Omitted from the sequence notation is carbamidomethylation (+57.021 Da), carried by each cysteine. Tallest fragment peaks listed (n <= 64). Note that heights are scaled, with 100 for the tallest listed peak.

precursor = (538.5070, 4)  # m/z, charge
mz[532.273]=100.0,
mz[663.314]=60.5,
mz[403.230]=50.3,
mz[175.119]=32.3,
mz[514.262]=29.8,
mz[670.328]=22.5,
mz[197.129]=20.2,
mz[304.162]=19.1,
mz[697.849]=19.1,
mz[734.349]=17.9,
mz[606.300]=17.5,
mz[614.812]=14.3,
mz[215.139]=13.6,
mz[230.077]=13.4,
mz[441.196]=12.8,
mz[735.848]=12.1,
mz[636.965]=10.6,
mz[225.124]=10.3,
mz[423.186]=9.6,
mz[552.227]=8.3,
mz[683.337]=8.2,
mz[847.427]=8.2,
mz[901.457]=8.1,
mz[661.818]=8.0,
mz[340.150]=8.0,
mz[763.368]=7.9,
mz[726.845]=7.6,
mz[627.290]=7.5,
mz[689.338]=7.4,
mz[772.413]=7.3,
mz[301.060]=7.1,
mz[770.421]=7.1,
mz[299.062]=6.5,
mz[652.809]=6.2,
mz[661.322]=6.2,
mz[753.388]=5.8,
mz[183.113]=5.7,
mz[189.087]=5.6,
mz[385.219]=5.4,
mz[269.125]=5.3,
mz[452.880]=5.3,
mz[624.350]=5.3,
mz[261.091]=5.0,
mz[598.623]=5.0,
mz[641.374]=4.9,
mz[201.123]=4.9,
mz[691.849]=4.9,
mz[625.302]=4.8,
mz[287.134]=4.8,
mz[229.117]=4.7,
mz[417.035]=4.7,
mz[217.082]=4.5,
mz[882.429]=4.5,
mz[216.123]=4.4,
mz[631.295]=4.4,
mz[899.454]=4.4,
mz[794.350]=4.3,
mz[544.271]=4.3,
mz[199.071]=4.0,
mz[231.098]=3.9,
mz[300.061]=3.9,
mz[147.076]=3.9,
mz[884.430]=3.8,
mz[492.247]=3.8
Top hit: ELDTEEKRLDQMMEVER
ID confidence: confident
Chemical formula: C87H147N25O34S2
Calculated mass: 2149.9984 Da
Mass error: +0.2 ppm
Matched intensity: 61%
Protein's organism: Homo sapiens
Stretches of unproven order: E1-L2, T4-Q11
Marked peaks:
y4: 532.273
y5: 663.314
y3: 403.230
y1: 175.119
y4-H2O: 514.262
b11-H2O 2+: 670.328
y2: 304.162
b10-H2O 2+: 606.300
a2: 215.139
b4-H2O: 441.196
b12-H2O 2+: 735.848
y15 3+: 636.965
b2-H2O: 225.124
b3-H2O: 340.150
DT-CO internal: 189.087
y3-H2O: 385.219
ME internal: 261.091
y14 3+: 598.623
LD-CO internal: 201.123
y2-NH3: 287.134
LD internal: 229.117
DT internal: 217.082
y6: 794.350
DT-H2O internal: 199.071
TE internal: 231.098
b8-H2O 2+: 492.247

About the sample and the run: The sample derives from Homo sapiens. The protease used was trypsin. Fragmentation type: HCD.